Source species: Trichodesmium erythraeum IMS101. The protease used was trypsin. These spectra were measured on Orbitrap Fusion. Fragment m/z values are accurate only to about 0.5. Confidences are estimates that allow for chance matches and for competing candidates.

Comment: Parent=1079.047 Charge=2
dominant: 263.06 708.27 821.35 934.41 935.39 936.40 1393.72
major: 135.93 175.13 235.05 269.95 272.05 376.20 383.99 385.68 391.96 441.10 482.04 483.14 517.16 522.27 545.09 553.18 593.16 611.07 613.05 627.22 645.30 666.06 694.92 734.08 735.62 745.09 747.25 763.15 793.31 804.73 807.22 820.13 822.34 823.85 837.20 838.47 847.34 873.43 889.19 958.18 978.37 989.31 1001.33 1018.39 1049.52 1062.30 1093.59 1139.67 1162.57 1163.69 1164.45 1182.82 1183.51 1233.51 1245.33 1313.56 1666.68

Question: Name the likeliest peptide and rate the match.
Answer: YVLASETC(cam)ALDIIGAEYLR
Confidence: 99%

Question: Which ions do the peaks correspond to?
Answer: 175.13 -> y1 | 235.05 -> a2 | 263.06 -> b2 | 376.20 -> b3 | 645.30 -> b6-H2O | 708.27 -> y6 | 821.35 -> y7 | 822.34 -> y7 M+1 | 934.41 -> y8 | 935.39 -> y8 M+1 | 1049.52 -> y9 | 1162.57 -> y10 | 1233.51 -> y11 | 1393.72 -> y12

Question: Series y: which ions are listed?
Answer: y1, y6, y7, y8, y9, y10, y11 and y12.

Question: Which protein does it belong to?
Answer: Amidophosphoribosyltransferase (purF, Q10YB6), residues 220 to 238.